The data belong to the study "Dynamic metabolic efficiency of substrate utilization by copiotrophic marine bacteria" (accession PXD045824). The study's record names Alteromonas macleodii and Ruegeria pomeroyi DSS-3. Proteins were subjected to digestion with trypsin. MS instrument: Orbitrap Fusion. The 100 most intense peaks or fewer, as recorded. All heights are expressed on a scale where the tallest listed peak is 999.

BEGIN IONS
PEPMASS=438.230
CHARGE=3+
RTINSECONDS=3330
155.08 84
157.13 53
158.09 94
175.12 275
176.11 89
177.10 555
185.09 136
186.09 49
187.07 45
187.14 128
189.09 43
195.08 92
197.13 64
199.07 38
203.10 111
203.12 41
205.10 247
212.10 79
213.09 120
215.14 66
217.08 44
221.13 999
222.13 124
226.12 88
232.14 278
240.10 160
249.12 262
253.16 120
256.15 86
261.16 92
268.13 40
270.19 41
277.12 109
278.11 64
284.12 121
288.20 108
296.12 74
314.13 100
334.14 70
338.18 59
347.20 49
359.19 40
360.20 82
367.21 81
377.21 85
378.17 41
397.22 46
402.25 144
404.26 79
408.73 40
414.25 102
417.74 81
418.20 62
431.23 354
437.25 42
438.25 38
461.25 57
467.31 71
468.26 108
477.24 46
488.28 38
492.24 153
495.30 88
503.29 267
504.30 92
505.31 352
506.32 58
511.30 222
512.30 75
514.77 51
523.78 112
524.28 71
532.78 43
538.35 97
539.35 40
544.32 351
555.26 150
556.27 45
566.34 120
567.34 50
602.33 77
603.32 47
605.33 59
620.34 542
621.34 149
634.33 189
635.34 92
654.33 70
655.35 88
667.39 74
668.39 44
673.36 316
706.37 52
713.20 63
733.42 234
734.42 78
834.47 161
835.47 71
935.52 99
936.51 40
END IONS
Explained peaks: 221.13 -> a2+ | 620.34 -> y5+ | 505.31 -> y4+ | 249.12 -> b2+ | 733.42 -> y6+ | 834.47 -> y7+ | 621.34 -> y5+ iso1 | 222.13 -> a2+ iso1 | 523.78 -> y9-H2O++ | 468.26 -> y8++ | 935.52 -> y8+ | 367.21 -> y6++ | 417.74 -> y7++ | 404.26 -> y3+ | 734.42 -> y6+ iso1 | 602.33 -> y5-H2O+ | 524.28 -> y9-H2O++ iso1 | 835.47 -> y7+ iso1 | 532.78 -> y9++ | 408.73 -> y7-H2O++ | 488.28 -> y4-NH3+
Plausible peptides:
1. TFETTLDTTRK	high, 99%
Mods: none; Molecular formula: C56H93N15O21; Share of listed intensity explained: 31%; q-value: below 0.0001; Organism: Ruegeria pomeroyi; Neutral mass: 1311.668 Da; Order taken from the database: T1-F2, T9-K11
Looks chimeric with: GFEIAQGR (2+), giving 175.12 -> y1+ | 205.10 -> b2+ | 232.14 -> y2+ | 334.14 -> b3+ | 360.20 -> y3+ | 431.23 -> y4+ | 544.32 -> y5+ | 673.36 -> y6+